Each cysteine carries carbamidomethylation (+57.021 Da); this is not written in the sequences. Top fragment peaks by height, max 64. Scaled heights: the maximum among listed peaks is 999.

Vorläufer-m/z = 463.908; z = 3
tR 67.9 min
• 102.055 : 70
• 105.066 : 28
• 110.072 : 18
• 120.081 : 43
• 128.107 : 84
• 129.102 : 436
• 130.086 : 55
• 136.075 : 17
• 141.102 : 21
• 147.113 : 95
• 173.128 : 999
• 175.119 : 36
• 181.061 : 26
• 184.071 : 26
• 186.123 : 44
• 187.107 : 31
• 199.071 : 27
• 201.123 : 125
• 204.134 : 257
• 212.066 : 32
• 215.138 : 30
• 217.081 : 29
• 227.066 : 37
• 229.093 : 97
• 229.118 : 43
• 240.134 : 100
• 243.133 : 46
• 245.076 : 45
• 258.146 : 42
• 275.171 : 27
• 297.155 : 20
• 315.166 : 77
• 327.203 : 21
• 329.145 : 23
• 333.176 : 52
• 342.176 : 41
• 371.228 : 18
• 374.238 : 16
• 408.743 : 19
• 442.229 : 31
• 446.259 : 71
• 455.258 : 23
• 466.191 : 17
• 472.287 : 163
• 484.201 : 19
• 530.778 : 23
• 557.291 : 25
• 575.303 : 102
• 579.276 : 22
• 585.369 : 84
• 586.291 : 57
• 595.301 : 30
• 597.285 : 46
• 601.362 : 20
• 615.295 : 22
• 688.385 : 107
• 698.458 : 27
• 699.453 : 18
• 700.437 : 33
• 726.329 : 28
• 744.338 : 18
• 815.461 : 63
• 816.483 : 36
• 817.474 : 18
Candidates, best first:
#1 SIEDEKIELEGK, 99%
Modifications: none; Chemical formula: C59H100N14O24; Cleavages seen: 9 of 11; Measured neutral mass: 1388.702 Da; Stretches of unproven order: S1-I2, D4-E5
Fragment ions: 147.113 y1 +K, 204.134 y2 +G, 333.176 y3 +E, 446.259 y4 +L, 575.303 y5 +E, 688.385 y6 +I, 816.483 y7 +K, 408.743 y7++, 530.778 y9++ +DE, 595.301 y10++ +E, 201.123 b2 +SI, 129.102 y1-H2O, 130.086 y1-NH3, 186.123 y2-H2O, 187.107 y2-NH3, 315.166 y3-H2O, 557.291 y5-H2O, 586.291 y10-H2O++, 173.128 a2, 215.138 int(IE-CO), 217.081 int(ED-CO), 227.066 int(ED-H2O), 240.134 int(EK-H2O), 243.133 int(IE), 245.076 int(ED), 258.146 int(EK), 371.228 int(EKI), 102.055 imm(E)
Further peaks fit a co-eluting peptide: IDVNLVQK (2+), giving 229.118 b2, 275.171 y2, 374.238 y3, 442.229 b4, 601.362 y5, 700.437 y6, 815.461 y7

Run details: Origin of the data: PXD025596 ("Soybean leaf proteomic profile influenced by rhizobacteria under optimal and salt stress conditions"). organism=Glycine max. Experimental condition: material: leaf; setting: growth chamber, vermiculite; time: 28 days after planting. The protease used was trypsin. Data acquired on Q Exactive HF.